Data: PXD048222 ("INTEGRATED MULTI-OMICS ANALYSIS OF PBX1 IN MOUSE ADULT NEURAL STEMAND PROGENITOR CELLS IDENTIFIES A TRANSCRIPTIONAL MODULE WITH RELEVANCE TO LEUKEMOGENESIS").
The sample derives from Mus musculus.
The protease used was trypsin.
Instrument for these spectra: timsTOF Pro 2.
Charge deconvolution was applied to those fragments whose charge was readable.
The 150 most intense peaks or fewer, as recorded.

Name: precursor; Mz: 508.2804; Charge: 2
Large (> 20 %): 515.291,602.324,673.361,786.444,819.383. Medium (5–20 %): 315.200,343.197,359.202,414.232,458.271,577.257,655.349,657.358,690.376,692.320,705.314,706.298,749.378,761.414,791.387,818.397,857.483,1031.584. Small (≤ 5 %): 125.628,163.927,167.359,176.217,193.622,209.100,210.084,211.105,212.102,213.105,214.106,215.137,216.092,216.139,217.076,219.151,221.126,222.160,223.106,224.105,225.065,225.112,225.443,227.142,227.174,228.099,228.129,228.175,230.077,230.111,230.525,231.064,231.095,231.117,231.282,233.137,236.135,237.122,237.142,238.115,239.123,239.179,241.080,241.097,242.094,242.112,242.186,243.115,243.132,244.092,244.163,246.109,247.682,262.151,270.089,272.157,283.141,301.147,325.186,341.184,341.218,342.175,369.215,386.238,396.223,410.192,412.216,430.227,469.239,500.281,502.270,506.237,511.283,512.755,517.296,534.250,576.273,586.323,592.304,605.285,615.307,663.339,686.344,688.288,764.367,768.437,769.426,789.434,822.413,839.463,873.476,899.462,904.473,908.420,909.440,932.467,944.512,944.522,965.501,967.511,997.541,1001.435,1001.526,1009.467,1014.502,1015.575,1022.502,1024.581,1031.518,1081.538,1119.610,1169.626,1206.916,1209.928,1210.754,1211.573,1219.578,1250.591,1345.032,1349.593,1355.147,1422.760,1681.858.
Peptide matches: {"ASAIARQADI": "near certain"}
Theoretical neutral mass: 1014.5458 Da; Backbone bonds with an ion: 6 of 9; Protein: Histidine ammonia-lyase (Hal, P35492); Residues: 323-332; Organism: Mus musculus; Observed mass: 1014.546 Da
Annotated peaks:
- 212.102: b3-H2O
- 213.105: b3-H2O isotope
- 230.111: b3
- 315.200: a4
- 325.186: b4-H2O
- 341.184: b7-NH3²⁺
- 343.197: b4
- 386.238: a5
- 396.223: b5-H2O
- 414.232: b5
- 602.324: y5
- 655.349: y6-H2O
- 673.361: y6
- 768.437: y7-H2O
- 769.426: b8
- 786.444: y7
- 839.463: y8-H2O
- 857.483: y8
- 944.512: y9